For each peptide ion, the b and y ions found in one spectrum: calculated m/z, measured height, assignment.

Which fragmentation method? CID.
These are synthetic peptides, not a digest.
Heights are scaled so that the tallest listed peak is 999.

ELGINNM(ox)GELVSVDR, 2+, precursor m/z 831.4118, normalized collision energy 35
- 243.134; 11 <b2>
- 290.146; 62 <y2>
- 300.155; 30 <b3>
- 389.214; 69 <y3>
- 409.224; 14 <y7 2+>
- 413.239; 22 <b4>
- 476.246; 654 <y4>
- 511.253; 17 <y9 2+>
- 527.282; 17 <b5>
- 568.274; 28 <y10 2+>
- 575.315; 179 <y5>
- 625.296; 86 <y11 2+>
- 641.325; 23 <b6>
- 681.838; 50 <y12 2+>
- 688.399; 204 <y6>
- 710.348; 207 <y13 2+>
- 766.891; 999 <y14 2+>
- 788.361; 114 <b7>
- 817.441; 81 <y7>
- 845.382; 73 <b8>
- 874.463; 178 <y8>
- 974.425; 36 <b9>
- 1021.498; 88 <y9>
- 1087.509; 60 <b10>
- 1135.541; 159 <y10>
- 1186.577; 157 <b11>
- 1249.584; 262 <y11>
- 1273.609; 37 <b12>
- 1362.668; 7 <y12>
- 1372.678; 35 <b13>
- 1419.690; 12 <y13>
- 1487.705; 19 <b14>
- 1532.774; 104 <y14>

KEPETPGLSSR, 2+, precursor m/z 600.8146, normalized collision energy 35
- 175.119; 6 <y1>
- 258.145; 50 <b2>
- 260.148; 1 <y5 2+>
- 262.151; 7 <y2>
- 293.148; 1 <b5 2+>
- 308.674; 13 <y6 2+>
- 349.183; 37 <y3>
- 355.198; 5 <b3>
- 359.198; 15 <y7 2+>
- 370.185; 2 <b7 2+>
- 423.719; 3 <y8 2+>
- 462.267; 8 <y4>
- 470.243; 2 <b9 2+>
- 472.246; 327 <y9 2+>
- 484.240; 36 <b4>
- 513.759; 6 <b10 2+>
- 519.289; 32 <y5>
- 536.767; 46 <y10 2+>
- 585.288; 54 <b5>
- 616.341; 310 <y6>
- 682.341; 3 <b6>
- 717.389; 113 <y7>
- 739.362; 2 <b7>
- 846.432; 23 <y8>
- 852.446; 8 <b8>
- 939.478; 8 <b9>
- 943.484; 999 <y9>
- 1026.510; 6 <b10>
- 1072.527; 131 <y10>

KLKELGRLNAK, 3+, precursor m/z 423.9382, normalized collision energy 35
- 147.113; 27 <y1>
- 166.600; 1 <y3 2+>
- 218.150; 18 <y2>
- 223.142; 1 <y4 2+>
- 242.186; 37 <b2>
- 250.166; 1 <b4 2+>
- 306.708; 5 <b5 2+>
- 329.703; 20 <y6 2+>
- 332.193; 4 <y3>
- 335.218; 1 <b6 2+>
- 370.281; 4 <b3>
- 386.245; 340 <y7 2+>
- 445.277; 16 <y4>
- 450.767; 90 <y8 2+>
- 469.811; 5 <b8 2+>
- 499.324; 26 <b4>
- 514.814; 592 <y9 2+>
- 526.832; 69 <b9 2+>
- 562.351; 251 <b10 2+>
- 571.356; 999 <y10 2+>
- 601.378; 1 <y5>
- 612.408; 3 <b5>
- 658.399; 27 <y6>
- 669.429; 1 <b6>
- 771.484; 29 <y7>
- 825.531; 1 <b7>
- 900.526; 36 <y8>
- 938.615; 1 <b8>

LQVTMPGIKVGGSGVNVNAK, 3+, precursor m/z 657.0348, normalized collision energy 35
- 216.134; 1 <y4 2+>
- 218.150; 1 <y2>
- 242.150; 127 <b2>
- 273.156; 1 <y5 2+>
- 322.690; 1 <y6 2+>
- 332.193; 5 <y3>
- 341.218; 53 <b3>
- 351.201; 3 <y7 2+>
- 423.227; 5 <y9 2+>
- 431.261; 3 <y4>
- 442.266; 24 <b4>
- 451.738; 5 <y10 2+>
- 501.272; 20 <y11 2+>
- 534.318; 21 <b10 2+>
- 545.304; 24 <y5>
- 562.828; 20 <b11 2+>
- 565.320; 48 <y12 2+>
- 573.307; 114 <b5>
- 621.862; 16 <y13 2+>
- 634.855; 29 <b13 2+>
- 644.373; 48 <y6>
- 650.373; 24 <y14 2+>
- 663.366; 2 <b14 2+>
- 670.359; 2 <b6>
- 698.899; 728 <y15 2+>
- 701.394; 26 <y7>
- 727.381; 5 <b7>
- 764.419; 134 <y16 2+>
- 769.922; 5 <b16 2+>
- 788.426; 10 <y8>
- 814.943; 469 <y17 2+>
- 819.456; 8 <b17 2+>
- 840.465; 9 <b8>
- 845.448; 20 <y9>
- 864.477; 999 <y18 2+>
- 876.477; 4 <b18 2+>
- 902.469; 31 <y10>
- 911.996; 6 <b19 2+>
- 968.560; 5 <b9>
- 1001.537; 92 <y11>
- 1067.628; 2 <b10>
- 1124.650; 3 <b11>
- 1129.632; 2 <y12>
- 1181.671; 1 <b12>
- 1268.703; 1 <b13>
- 1325.725; 1 <b14>
- 1396.791; 2 <y15>

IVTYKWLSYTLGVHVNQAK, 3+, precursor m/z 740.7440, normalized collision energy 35
- 213.160; 58 <b2>
- 218.150; 20 <y2>
- 280.164; 16 <y5 2+>
- 303.186; 32 <b5 2+>
- 314.207; 108 <b3>
- 346.208; 49 <y3>
- 348.693; 224 <y6 2+>
- 396.226; 25 <b6 2+>
- 398.227; 82 <y7 2+>
- 426.738; 157 <y8 2+>
- 460.251; 223 <y4>
- 477.271; 68 <b4>
- 483.280; 124 <y9 2+>
- 496.284; 34 <b8 2+>
- 559.320; 335 <y5>
- 605.366; 179 <b5>
- 615.336; 131 <y11 2+>
- 628.340; 219 <b10 2+>
- 658.852; 421 <y12 2+>
- 696.379; 855 <y6>
- 713.392; 673 <b12 2+>
- 715.394; 329 <y13 2+>
- 791.445; 149 <b6>
- 795.447; 155 <y7>
- 808.433; 959 <y14 2+>
- 831.456; 285 <b14 2+>
- 852.469; 689 <y8>
- 872.481; 452 <y15 2+>
- 880.990; 127 <b15 2+>
- 904.529; 142 <b7>
- 954.012; 497 <y16 2+>
- 965.553; 270 <y9>
- 991.561; 64 <b8>
- 1004.536; 999 <y17 2+>
- 1037.560; 267 <b18 2+>
- 1066.600; 98 <y10>
- 1154.625; 46 <b9>
- 1229.664; 38 <y11>
- 1255.672; 99 <b10>
- 1316.696; 58 <y12>
- 1368.756; 23 <b11>
- 1425.778; 20 <b12>
- 1429.780; 24 <y13>
- 1524.846; 50 <b13>
- 1615.859; 6 <y14>
- 1661.905; 3 <b14>
- 1760.973; 4 <b15>

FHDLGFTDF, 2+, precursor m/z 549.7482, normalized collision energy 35
- 166.086; 285 <y1>
- 257.126; 15 <b4 2+>
- 281.113; 483 <y2>
- 285.135; 70 <b2>
- 359.171; 18 <b6 2+>
- 382.161; 439 <y3>
- 400.162; 34 <b3>
- 409.695; 62 <b7 2+>
- 467.209; 726 <b8 2+>
- 476.214; 613 <y8 2+>
- 513.246; 185 <b4>
- 529.229; 108 <y4>
- 570.267; 95 <b5>
- 586.251; 74 <y5>
- 699.335; 37 <y6>
- 717.336; 826 <b6>
- 814.362; 34 <y7>
- 818.383; 706 <b7>
- 933.410; 999 <b8>

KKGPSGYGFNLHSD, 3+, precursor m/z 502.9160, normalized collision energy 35
- 134.045; 1 <y1>
- 179.572; 2 <y3 2+>
- 206.139; 8 <b4 2+>
- 221.077; 305 <y2>
- 236.114; 2 <y4 2+>
- 249.655; 9 <b5 2+>
- 257.197; 33 <b2>
- 278.166; 24 <b6 2+>
- 293.135; 35 <y5 2+>
- 314.219; 33 <b3>
- 358.136; 318 <y3>
- 359.698; 361 <b7 2+>
- 366.669; 247 <y6 2+>
- 388.208; 169 <b8 2+>
- 395.180; 183 <y7 2+>
- 411.271; 49 <b4>
- 461.743; 510 <b9 2+>
- 471.220; 293 <y4>
- 476.712; 174 <y8 2+>
- 498.303; 9 <b5>
- 505.222; 2 <y9 2+>
- 518.764; 194 <b10 2+>
- 555.325; 167 <b6>
- 575.306; 147 <b11 2+>
- 585.263; 903 <y5>
- 597.265; 51 <y11 2+>
- 625.775; 229 <y12 2+>
- 643.836; 625 <b12 2+>
- 687.352; 110 <b13 2+>
- 689.823; 163 <y13 2+>
- 718.388; 284 <b7>
- 732.331; 427 <y6>
- 775.410; 129 <b8>
- 789.353; 999 <y7>
- 922.478; 27 <b9>
- 952.416; 31 <y8>
- 1009.437; 20 <y9>
- 1036.521; 2 <b10>
- 1096.469; 6 <y10>
- 1149.605; 5 <b11>
- 1193.522; 1 <y11>
- 1250.544; 1 <y12>

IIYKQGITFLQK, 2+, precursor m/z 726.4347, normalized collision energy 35
- 227.175; 63 <b2>
- 275.171; 63 <y2>
- 352.211; 6 <b6 2+>
- 375.231; 5 <y6 2+>
- 388.255; 77 <y3>
- 390.239; 78 <b3>
- 459.276; 3 <b8 2+>
- 467.771; 4 <y8 2+>
- 518.334; 71 <b4>
- 531.819; 200 <y9 2+>
- 532.811; 27 <b9 2+>
- 535.324; 143 <y4>
- 589.353; 15 <b10 2+>
- 613.351; 999 <y10 2+>
- 636.372; 344 <y5>
- 646.392; 280 <b5>
- 653.382; 22 <b11 2+>
- 669.893; 156 <y11 2+>
- 703.414; 85 <b6>
- 749.456; 92 <y6>
- 806.477; 700 <y7>
- 816.498; 143 <b7>
- 917.545; 555 <b8>
- 934.536; 721 <y8>
- 1062.631; 265 <y9>
- 1064.614; 135 <b9>
- 1177.698; 169 <b10>
- 1225.694; 360 <y10>
- 1305.757; 120 <b11>

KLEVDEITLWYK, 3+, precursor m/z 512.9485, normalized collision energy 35
- 147.113; 5 <y1>
- 186.118; 3 <b3 2+>
- 242.186; 11 <b2>
- 248.631; 4 <y3 2+>
- 293.166; 15 <b5 2+>
- 305.173; 97 <y4 2+>
- 310.176; 82 <y2>
- 355.697; 352 <y5 2+>
- 357.687; 43 <b6 2+>
- 371.229; 29 <b3>
- 412.239; 188 <y6 2+>
- 414.229; 223 <b7 2+>
- 464.753; 361 <b8 2+>
- 470.297; 62 <b4>
- 496.255; 485 <y3>
- 521.295; 54 <b9 2+>
- 534.274; 12 <y8 2+>
- 583.808; 13 <y9 2+>
- 585.324; 83 <b5>
- 609.340; 410 <y4>
- 614.335; 107 <b10 2+>
- 648.330; 5 <y10 2+>
- 695.866; 160 <b11 2+>
- 704.872; 19 <y11 2+>
- 710.387; 999 <y5>
- 714.367; 767 <b6>
- 823.471; 60 <y6>
- 827.451; 254 <b7>
- 928.499; 64 <b8>
- 952.514; 9 <y7>
- 1041.583; 12 <b9>
- 1067.541; 1 <y8>
- 1227.662; 1 <b10>

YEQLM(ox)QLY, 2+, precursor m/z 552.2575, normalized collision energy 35
- 182.081; 862 <y1>
- 293.113; 50 <b2>
- 295.165; 590 <y2>
- 421.172; 111 <b3>
- 423.224; 141 <y3>
- 534.256; 953 <b4>
- 570.259; 64 <y4>
- 681.291; 143 <b5>
- 683.343; 15 <y5>
- 809.350; 490 <b6>
- 811.402; 10 <y6>
- 922.434; 999 <b7>
- 940.444; 5 <y7>

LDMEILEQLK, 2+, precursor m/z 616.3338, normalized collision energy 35
- 229.118; 103 <b2>
- 260.197; 90 <y2>
- 360.159; 86 <b3>
- 372.237; 6 <y6 2+>
- 388.255; 198 <y3>
- 489.201; 376 <b4>
- 502.278; 380 <y8 2+>
- 517.298; 845 <y4>
- 559.792; 36 <y9 2+>
- 602.285; 526 <b5>
- 630.382; 999 <y5>
- 715.370; 524 <b6>
- 743.466; 640 <y6>
- 844.412; 228 <b7>
- 872.509; 383 <y7>
- 972.471; 168 <b8>
- 1003.549; 483 <y8>
- 1085.555; 483 <b9>
- 1118.576; 57 <y9>

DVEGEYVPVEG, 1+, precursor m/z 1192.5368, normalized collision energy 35
- 344.145; 2 <b3>
- 401.167; 90 <b4>
- 401.203; 90 <y4>
- 500.271; 36 <y5>
- 530.209; 21 <b5>
- 663.335; 32 <y6>
- 693.273; 117 <b6>
- 792.341; 999 <b7>
- 792.377; 999 <y7>
- 849.399; 12 <y8>
- 889.394; 18 <b8>
- 978.441; 11 <y9>
- 988.462; 107 <b9>
- 1077.510; 10 <y10>
- 1117.505; 251 <b10>